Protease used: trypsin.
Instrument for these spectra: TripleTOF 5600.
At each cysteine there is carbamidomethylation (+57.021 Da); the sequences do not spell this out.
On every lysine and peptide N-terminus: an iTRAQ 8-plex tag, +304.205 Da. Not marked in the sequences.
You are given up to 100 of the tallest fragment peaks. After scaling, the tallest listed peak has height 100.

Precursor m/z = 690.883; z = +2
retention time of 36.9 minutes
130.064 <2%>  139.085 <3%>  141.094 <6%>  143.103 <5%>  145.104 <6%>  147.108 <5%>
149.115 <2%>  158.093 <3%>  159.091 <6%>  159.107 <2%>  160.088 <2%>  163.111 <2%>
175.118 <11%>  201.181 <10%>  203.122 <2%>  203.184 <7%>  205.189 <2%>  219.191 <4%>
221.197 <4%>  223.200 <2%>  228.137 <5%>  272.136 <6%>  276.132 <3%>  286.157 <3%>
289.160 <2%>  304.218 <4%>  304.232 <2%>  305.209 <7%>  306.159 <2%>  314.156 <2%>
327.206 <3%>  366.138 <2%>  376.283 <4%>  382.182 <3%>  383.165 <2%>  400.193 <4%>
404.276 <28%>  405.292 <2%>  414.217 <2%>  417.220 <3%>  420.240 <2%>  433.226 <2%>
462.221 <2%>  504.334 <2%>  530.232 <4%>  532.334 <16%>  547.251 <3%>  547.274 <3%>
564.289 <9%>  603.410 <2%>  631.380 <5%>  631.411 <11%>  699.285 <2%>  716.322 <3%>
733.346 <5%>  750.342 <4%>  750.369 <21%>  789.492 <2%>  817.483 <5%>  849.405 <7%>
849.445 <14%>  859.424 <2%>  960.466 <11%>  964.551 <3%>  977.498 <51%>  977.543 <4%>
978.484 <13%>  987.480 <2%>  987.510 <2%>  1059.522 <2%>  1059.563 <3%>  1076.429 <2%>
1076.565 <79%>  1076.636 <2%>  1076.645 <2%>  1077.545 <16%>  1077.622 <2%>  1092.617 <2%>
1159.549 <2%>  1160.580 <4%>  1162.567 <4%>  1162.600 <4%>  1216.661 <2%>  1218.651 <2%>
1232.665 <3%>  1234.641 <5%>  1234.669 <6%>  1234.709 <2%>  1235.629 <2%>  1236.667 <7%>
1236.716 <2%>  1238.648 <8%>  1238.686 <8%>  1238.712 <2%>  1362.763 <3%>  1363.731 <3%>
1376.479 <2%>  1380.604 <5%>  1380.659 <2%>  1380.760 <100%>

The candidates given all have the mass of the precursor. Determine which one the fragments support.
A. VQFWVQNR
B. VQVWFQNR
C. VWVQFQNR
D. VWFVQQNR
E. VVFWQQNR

B
How many b and y ions match? 9 for A, 13 for B, 9 for C, 7 for D and 7 for E.

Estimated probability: 99%
Fragment matches:
y1+ +R	175.118
y2+ +N	289.160
y3+ +Q	417.220
y4+ +F	564.289
y5+ +W	750.369
y6+ +V	849.445
y7+ +Q	977.498
b1+ +V	404.276
b2+ +Q	532.334
b3+ +V	631.411
b4+ +W	817.483
b5+ +F	964.551
b6+ +Q	1092.617
y1-NH3+	158.093
y2-NH3+	272.136
y3-NH3+	400.193
y5-NH3+	733.346
y7-NH3+	960.466
a1+	376.283
a3+	603.410
a4+	789.492
parent+	1380.760
int(VWF)	433.226
imm(W)	159.091